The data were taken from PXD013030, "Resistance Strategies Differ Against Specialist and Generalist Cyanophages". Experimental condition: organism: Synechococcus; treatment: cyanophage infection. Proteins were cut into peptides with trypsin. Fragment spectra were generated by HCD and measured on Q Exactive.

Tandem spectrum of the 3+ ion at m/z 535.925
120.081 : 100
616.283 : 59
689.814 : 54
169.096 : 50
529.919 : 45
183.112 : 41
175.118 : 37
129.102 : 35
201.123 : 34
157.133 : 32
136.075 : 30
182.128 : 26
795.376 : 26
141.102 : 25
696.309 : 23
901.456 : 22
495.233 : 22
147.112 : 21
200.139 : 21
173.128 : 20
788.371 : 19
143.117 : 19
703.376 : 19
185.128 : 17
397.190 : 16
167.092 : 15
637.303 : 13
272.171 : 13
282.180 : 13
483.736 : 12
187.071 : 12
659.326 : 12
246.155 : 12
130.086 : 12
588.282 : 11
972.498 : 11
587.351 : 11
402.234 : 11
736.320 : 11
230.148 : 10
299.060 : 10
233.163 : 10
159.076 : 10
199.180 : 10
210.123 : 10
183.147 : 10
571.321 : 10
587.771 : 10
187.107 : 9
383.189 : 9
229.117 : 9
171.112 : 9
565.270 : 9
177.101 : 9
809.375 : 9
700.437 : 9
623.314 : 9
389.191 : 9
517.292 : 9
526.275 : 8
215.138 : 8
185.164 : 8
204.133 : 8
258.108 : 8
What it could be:
* QVFGNAH(cam)VMNFER	0.90
Modified residues: carbamidomethylation on H7 | Formula: C70H104N22O20S | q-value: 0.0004 | Stretches of unproven order: Q1-V2, N5-A6, N10-E12
Explained peaks: 120.081: immonium F; 175.118: y1; 200.139: a2; 210.123: b2-18; 389.191: y6-18^2; 397.190: b7-18^2; 495.233: y7^2; 529.919: parent-18^3; 565.270: y4; 587.771: y9^2; 616.283: y10^2; 689.814: y11^2; 696.309: y5; 795.376: y6